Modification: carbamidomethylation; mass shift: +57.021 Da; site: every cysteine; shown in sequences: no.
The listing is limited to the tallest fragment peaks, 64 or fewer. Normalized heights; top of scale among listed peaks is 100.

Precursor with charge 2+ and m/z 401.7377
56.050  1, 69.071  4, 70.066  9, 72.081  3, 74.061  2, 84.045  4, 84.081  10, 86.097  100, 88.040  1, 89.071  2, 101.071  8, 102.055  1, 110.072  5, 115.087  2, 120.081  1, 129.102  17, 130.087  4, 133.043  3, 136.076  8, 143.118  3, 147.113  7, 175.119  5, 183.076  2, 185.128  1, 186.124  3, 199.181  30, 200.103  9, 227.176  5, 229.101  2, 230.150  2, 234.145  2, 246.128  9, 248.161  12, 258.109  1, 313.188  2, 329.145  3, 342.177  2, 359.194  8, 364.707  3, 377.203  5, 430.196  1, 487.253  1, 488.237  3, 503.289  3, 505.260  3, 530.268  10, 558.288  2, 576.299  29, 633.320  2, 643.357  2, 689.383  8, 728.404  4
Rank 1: IIAQETK (almost certain)
Modified residues: none; Formula: C35H63N9O12; Calculated mass: 801.4596 Da; Mass error: +1.5 ppm; Matched intensity: 76%; Backbone bonds with an ion: 6 of 6; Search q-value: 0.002; From protein: Integrin beta (MEDL_31257, A0A8S3S6M3); Position in protein: 453-459; Precursor neutral mass: 801.461 Da
Ion assignments:
147.113: y1
248.161: y2
377.203: y3
505.260: y4
576.299: y5
689.383: y6
227.176: b2
129.102: y1-H2O
130.087: y1-NH3
230.150: y2-H2O
359.194: y3-H2O
487.253: y4-H2O
488.237: y4-NH3
558.288: y5-H2O
199.181: a2
185.128: int. IA
200.103: int. AQ
258.109: int. QE
313.188: int. IAQ
329.145: int. AQE
430.196: int. AQET
74.061: imm. T
84.045: imm. E-H2O
84.081: imm. K-NH3
86.097: imm. L/I
101.071: imm. Q
102.055: imm. E

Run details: The sample was sourced from Mytilus edulis. Sample conditions: material: digestive gland mitochondria; extract: phosphoprotein enrichment; treatment: hypoxia-reoxygenation (10 min anoxia, 15 min reoxygenation). enzyme=trypsin. The instrument was Q Exactive.